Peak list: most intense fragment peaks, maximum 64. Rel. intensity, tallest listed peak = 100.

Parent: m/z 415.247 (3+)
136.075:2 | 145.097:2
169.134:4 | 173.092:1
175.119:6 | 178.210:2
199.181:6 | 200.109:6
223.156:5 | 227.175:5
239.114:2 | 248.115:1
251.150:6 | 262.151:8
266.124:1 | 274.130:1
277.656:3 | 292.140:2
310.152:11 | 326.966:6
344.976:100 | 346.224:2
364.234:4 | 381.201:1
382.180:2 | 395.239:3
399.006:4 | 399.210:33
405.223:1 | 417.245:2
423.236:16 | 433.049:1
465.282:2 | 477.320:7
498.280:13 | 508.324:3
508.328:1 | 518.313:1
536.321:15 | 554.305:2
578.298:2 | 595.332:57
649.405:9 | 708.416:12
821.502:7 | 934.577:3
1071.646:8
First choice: ATHLILPVHSR (0.99)
Molecular formula: C56H94N18O14; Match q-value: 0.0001; Measured neutral mass: 1242.719 Da; Stretches of unproven order: A1-T2
Labelled peaks: 145.097 a2+, 173.092 b2+, 175.119 y1+, 199.181 int. LI-CO, 200.109 y3++, 223.156 int. HL-CO, 227.175 int. LI, 239.114 int. TH, 251.150 int. HL, 262.151 y2+, 292.140 b3-H2O+, 310.152 b3+, 364.234 int. HLI, 381.201 y3-H2O+, 382.180 y3-NH3+, 395.239 a4+, 399.210 y3+, 405.223 b4-H2O+, 423.236 b4+, 465.282 int. THLI, 477.320 int. HLIL, 498.280 y4+, 508.324 a5+, 518.313 b5-H2O+, 536.321 b5+, 595.332 y5+, 649.405 b6+, 708.416 y6+, 821.502 y7+, 934.577 y8+, 1071.646 y9+

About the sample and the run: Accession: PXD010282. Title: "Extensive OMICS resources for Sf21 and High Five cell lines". The study covers Spodoptera frugiperda and Trichoplusia ni. Experimental condition: strain: High Five; material: cells; extract: tryptic peptides, high pH reversed-phase prefractionated; method: MaxQuant Andromeda peak list, HCD FTMS. Proteins were digested with trypsin. Fragment m/z values are singly charged equivalents where a charge could be assigned, and as recorded otherwise.